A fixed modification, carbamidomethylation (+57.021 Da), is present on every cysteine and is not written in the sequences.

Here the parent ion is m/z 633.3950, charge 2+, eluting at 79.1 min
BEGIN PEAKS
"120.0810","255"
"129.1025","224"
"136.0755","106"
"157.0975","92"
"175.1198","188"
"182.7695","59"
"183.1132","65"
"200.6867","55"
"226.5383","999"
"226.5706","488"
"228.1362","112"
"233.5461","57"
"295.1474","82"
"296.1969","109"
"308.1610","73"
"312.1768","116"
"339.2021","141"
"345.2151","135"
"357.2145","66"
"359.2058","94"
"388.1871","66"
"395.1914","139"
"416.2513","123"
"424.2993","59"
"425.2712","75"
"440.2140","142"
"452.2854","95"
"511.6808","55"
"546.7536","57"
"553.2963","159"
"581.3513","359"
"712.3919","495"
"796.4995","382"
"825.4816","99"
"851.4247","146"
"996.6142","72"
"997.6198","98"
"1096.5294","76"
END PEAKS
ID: GVLSLPALVAPTK
Conf.: confident, 99%
Mods: none | Monoisotopic mass: 1264.7755 Da | Precursor error: -0.0 ppm | Bonds covered: 6 of 12 | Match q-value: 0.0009 | Measured neutral mass: 1264.775 Da
Ions assigned: 796.4995 y8 | 129.1025 a2 | 339.2021 b4-18 | 345.2151 y3 | 416.2513 y4 | 452.2854 b5-18 | 157.0975 b2 | 996.6142 y10 | 357.2145 b4

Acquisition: Sample organism: Fomitopsis pinicola. The enzyme used for digestion was trypsin. The instrument was Orbitrap Exploris 480.